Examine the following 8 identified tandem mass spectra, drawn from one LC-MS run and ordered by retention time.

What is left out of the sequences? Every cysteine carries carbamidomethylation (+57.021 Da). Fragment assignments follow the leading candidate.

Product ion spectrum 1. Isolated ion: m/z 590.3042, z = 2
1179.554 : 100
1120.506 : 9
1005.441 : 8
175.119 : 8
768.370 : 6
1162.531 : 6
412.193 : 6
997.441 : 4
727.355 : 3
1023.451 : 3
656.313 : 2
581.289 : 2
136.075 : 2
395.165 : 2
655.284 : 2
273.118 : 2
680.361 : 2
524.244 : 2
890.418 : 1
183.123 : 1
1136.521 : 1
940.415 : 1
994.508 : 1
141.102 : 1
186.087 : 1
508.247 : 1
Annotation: 581.289: y5, 680.361: y6, 994.508: y9, 186.087: b2, 273.118: b3, 136.075: Imm-Y
Call: ANSNLVAAYEK
Probability correct: 90%
Measured neutral mass: 1178.594 Da
Order not shown by the fragments: A1-N2, N4-L5, A7-K11

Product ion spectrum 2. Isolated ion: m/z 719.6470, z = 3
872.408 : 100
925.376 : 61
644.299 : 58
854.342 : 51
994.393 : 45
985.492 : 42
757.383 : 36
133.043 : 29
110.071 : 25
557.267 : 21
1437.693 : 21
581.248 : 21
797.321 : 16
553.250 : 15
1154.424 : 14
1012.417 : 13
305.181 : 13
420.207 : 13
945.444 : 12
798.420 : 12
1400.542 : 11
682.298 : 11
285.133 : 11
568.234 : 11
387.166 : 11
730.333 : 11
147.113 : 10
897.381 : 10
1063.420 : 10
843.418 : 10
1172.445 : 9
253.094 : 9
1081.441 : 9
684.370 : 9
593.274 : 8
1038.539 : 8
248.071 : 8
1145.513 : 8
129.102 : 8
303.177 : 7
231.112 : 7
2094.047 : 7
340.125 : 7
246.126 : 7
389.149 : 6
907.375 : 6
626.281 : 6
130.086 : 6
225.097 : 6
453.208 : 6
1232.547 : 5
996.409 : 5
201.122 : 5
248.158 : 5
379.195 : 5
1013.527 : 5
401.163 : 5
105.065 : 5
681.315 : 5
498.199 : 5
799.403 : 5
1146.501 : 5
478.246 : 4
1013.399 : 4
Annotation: 147.113: y1, 248.158: y2, 305.181: y3, 420.207: y4, 557.267: y5, 644.299: y6, 757.383: y7, 379.195: y7^2, 872.408: y8, 985.492: y9, 1145.513: y10, 1232.547: y11, 387.166: b3, 581.248: b5, 682.298: b6, 797.321: b7, 854.342: b8, 925.376: b9, 1012.417: b10, 1172.445: b11, 1400.542: b13, 129.102: y1-H2O, 130.086: y1-NH3, 626.281: y6-H2O, 907.375: b9-H2O, 994.393: b10-H2O, 498.199: b10-NH3^2, 1154.424: b11-H2O, 231.112: a2, 553.250: a5, 897.381: a9, 201.122: int. IS, 225.097: int. SH, 248.071: int. SC, 253.094: int. HD, 340.125: int. SHD, 389.149: int. CID, 453.208: int. DISH, 110.071: Imm-H, 133.043: Imm-C(cam)
Call: [Gln->pyro-Glu]-QFQGHTDGASCIDISHDGTK
Probability correct: 99%
Measured neutral mass: 2155.919 Da
Order not shown by the fragments: Q1-Q3, G4-H5

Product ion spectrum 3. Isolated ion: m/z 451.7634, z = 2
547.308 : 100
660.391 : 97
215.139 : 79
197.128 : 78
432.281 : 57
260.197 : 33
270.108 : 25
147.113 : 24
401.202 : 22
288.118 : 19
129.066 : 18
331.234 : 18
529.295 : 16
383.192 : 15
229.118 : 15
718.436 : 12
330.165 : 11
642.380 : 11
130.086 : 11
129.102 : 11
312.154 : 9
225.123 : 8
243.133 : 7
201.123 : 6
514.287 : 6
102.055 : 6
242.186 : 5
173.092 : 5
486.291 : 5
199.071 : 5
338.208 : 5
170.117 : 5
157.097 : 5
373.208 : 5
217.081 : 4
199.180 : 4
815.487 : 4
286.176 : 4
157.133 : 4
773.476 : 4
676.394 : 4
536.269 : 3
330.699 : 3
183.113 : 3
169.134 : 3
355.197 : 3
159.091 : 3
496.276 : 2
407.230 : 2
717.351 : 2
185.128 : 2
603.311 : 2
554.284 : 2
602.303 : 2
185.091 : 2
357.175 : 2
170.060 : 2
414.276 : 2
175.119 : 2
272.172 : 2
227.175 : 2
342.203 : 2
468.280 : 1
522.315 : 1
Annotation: 147.113: y1, 260.197: y2, 331.234: y3, 432.281: y4, 547.308: y5, 660.391: y6, 330.699: y6^2, 773.476: y7, 243.133: b2, 129.102: y1-H2O, 130.086: y1-NH3, 242.186: y2-H2O, 529.295: y5-H2O, 642.380: y6-H2O, 225.123: b2-H2O, 338.208: b3-H2O, 554.284: b5-H2O, 102.055: a1, 215.139: a2, 157.133: int. AL-CO, 173.092: int. TA, 185.128: int. AL, 199.071: int. DT-H2O, 199.180: int. IL-CO, 201.123: int. LD-CO, 217.081: int. DT, 227.175: int. IL, 229.118: int. LD, 270.108: int. DTA-H2O, 286.176: int. TAL, 288.118: int. DTA, 312.154: int. LDT-H2O, 330.165: int. LDT, 342.203: int. ILD, 401.202: int. LDTA
Call: EILDTALK
Probability correct: 99%
Measured neutral mass: 901.512 Da
Order not shown by the fragments: none

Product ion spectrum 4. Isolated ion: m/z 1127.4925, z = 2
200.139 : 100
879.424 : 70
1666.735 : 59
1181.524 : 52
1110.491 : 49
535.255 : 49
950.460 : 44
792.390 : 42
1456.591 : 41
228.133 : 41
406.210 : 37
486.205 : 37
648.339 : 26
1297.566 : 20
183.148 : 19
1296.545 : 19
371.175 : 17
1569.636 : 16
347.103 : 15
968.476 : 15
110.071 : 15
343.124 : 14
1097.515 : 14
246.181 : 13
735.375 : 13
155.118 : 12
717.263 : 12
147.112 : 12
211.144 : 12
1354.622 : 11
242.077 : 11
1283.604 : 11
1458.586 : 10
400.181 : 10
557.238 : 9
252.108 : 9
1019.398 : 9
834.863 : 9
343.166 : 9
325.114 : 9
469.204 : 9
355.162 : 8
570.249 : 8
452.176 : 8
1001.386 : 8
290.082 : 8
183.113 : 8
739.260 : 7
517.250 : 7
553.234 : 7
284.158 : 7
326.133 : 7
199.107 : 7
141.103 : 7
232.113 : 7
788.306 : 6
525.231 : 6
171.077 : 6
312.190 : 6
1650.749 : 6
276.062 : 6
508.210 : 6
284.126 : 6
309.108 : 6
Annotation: 147.112: y1, 246.181: y2, 406.210: y3, 535.255: y4, 648.339: y5, 735.375: y6, 792.390: y7, 879.424: y8, 950.460: y9, 1110.491: y10, 1181.524: y11, 1296.545: y12, 1456.591: y13, 1666.735: y15, 228.133: b2, 343.166: b3, 400.181: b4, 517.250: y4-H2O, 326.133: b3-NH3, 469.204: b5-H2O, 570.249: b6-H2O, 200.139: a2, 183.148: int. PL-CO, 199.107: int. TP, 211.144: int. PL, 276.062: int. CD, 290.082: int. EC, 312.190: int. TPL, 347.103: int. CDA, 371.175: int. PLC, 486.205: int. PLCD, 557.238: int. PLCDA
Call: NIDGSTPLCDACASGSIECVK
Probability correct: 99%
Measured neutral mass: 2252.970 Da
Order not shown by the fragments: N1-I2, S5-T6, P7-L8

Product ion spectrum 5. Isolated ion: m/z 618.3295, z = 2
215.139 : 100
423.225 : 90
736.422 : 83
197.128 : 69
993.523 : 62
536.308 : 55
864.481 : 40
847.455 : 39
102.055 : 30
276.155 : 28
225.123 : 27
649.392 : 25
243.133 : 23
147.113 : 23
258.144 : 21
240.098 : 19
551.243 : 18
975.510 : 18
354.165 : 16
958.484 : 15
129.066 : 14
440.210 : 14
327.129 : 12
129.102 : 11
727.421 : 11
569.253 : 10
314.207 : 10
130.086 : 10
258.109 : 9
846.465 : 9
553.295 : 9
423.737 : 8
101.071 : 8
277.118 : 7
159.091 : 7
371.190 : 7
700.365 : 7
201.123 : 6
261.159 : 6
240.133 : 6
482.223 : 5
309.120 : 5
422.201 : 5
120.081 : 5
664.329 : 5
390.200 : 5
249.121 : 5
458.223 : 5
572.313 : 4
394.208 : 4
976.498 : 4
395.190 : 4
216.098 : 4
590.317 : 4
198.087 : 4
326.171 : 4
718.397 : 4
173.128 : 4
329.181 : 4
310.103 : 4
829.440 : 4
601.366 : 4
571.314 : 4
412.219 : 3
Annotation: 147.113: y1, 276.155: y2, 423.225: y3, 536.308: y4, 649.392: y5, 736.422: y6, 864.481: y7, 993.523: y8, 243.133: b2, 129.102: y1-H2O, 130.086: y1-NH3, 258.144: y2-H2O, 846.465: y7-H2O, 847.455: y7-NH3, 423.737: y7-H2O^2, 975.510: y8-H2O, 976.498: y8-NH3, 225.123: b2-H2O, 354.165: b3-H2O, 482.223: b4-H2O, 569.253: b5-H2O, 102.055: a1, 215.139: a2, 173.128: int. SL-CO, 198.087: int. QS-H2O, 201.123: int. SL, 216.098: int. QS, 240.098: int. EQ-H2O, 249.121: int. FE-CO, 258.109: int. EQ, 261.159: int. LF, 277.118: int. FE, 314.207: int. SLL, 329.181: int. QSL, 371.190: int. LEQ, 390.200: int. LFE, 458.223: int. LEQS, 101.071: Imm-Q, 120.081: Imm-F
Call: ELEQSLLFEK
Probability correct: 99%
Measured neutral mass: 1234.644 Da
Order not shown by the fragments: E1-L2

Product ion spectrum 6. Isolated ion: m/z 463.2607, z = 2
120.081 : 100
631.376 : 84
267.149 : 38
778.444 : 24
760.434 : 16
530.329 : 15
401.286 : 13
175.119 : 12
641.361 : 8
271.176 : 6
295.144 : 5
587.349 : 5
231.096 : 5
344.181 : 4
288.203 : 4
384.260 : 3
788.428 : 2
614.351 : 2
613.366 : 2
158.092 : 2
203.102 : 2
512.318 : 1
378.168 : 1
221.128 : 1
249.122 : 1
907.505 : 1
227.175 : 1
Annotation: 175.119: y1, 288.203: y2, 401.286: y3, 530.329: y4, 631.376: y5, 778.444: y6, 295.144: b2, 158.092: y1-NH3, 271.176: y2-NH3, 384.260: y3-NH3, 512.318: y4-H2O, 613.366: y5-H2O, 614.351: y5-NH3, 760.434: y6-H2O, 267.149: a2, 203.102: int. TE-CO, 221.128: int. FT-CO, 227.175: int. IL, 231.096: int. TE, 249.122: int. FT, 344.181: int. TEI, 378.168: int. FTE, 120.081: Imm-F
Call: FFTEILR
Probability correct: 99%
Measured neutral mass: 924.507 Da
Order not shown by the fragments: none

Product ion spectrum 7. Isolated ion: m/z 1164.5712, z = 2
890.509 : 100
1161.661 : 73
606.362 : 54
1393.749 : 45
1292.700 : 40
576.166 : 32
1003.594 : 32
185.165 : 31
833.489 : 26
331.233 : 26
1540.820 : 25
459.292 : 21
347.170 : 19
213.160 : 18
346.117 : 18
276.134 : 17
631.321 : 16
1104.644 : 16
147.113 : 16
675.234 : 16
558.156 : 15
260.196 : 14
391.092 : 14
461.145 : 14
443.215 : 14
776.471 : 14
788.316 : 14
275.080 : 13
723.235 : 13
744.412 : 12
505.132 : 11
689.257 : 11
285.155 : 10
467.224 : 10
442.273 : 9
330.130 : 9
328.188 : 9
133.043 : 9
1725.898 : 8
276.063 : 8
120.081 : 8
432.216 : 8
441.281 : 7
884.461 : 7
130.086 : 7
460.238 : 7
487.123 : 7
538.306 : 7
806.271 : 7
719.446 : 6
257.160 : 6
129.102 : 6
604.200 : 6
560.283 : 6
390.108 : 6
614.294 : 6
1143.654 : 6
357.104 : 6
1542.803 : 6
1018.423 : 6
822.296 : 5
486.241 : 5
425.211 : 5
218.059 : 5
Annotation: 147.113: y1, 260.196: y2, 331.233: y3, 459.292: y4, 606.362: y5, 719.446: y6, 776.471: y7, 833.489: y8, 890.509: y9, 1003.594: y10, 1104.644: y11, 1161.661: y12, 1292.700: y13, 1393.749: y14, 1540.820: y15, 1725.898: y18, 213.160: b2, 328.188: b3, 443.215: b4, 129.102: y1-H2O, 130.086: y1-NH3, 441.281: y4-H2O, 1143.654: y12-H2O, 1018.423: b10-H2O, 185.165: a2, 218.059: int. CG, 275.080: int. CGG, 276.063: int. DC, 276.134: int. FQ, 285.155: int. IGGG, 330.130: int. VDD, 346.117: int. CGGA, 347.170: int. FQA, 390.108: int. DCGG, 391.092: int. DDC, 120.081: Imm-F, 133.043: Imm-C(cam)
Call: IVDDCGGAFTMGTIGGGIFQAIK
Probability correct: 99%
Measured neutral mass: 2327.128 Da
Order not shown by the fragments: I1-V2, G6-A8

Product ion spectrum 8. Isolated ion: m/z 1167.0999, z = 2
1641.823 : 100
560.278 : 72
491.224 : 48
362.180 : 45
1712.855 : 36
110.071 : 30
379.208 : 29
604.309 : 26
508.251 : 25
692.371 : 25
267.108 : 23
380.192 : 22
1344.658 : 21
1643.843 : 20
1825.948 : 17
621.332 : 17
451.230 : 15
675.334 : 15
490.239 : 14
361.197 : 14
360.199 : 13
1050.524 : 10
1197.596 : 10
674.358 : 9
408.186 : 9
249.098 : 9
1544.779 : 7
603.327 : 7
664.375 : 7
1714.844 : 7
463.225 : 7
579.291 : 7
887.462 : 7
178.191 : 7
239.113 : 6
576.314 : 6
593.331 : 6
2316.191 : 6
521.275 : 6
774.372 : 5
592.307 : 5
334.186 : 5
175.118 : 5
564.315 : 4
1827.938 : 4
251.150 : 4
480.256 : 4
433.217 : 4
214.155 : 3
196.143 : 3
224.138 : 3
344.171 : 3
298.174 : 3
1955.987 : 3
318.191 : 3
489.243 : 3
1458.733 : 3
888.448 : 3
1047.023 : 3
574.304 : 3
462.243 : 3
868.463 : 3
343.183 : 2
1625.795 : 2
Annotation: 175.118: y1, 360.199: y3, 489.243: y4, 560.278: y5, 774.372: y7, 887.462: y8, 1050.524: y9, 1197.596: y10, 1344.658: y11, 1544.779: y13, 1641.823: y14, 1712.855: y15, 1825.948: y16, 379.208: b3, 508.251: b4, 621.332: b5, 692.371: b6, 224.138: b2-H2O, 361.197: b3-H2O, 362.180: b3-NH3, 490.239: b4-H2O, 491.224: b4-NH3, 603.327: b5-H2O, 604.309: b5-NH3, 674.358: b6-H2O, 1827.938: b16-NH3, 1955.987: b17-H2O, 214.155: a2, 480.256: a4, 664.375: a6, 239.113: int. HE-CO, 249.098: int. HE-H2O, 251.150: int. LH, 267.108: int. HE, 298.174: int. PSI, 380.192: int. LHE, 451.230: int. HELA, 110.071: Imm-H
Call: QLHELAPSIFFYLVDAEQGR
Probability correct: 99%
Measured neutral mass: 2332.185 Da
Order not shown by the fragments: Q1-H3, S8-I9, V14-D15, Q18-G19

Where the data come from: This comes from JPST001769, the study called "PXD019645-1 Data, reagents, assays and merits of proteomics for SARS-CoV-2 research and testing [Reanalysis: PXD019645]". Proteolysis: trypsin. Analysis was carried out on Orbitrap Fusion Lumos.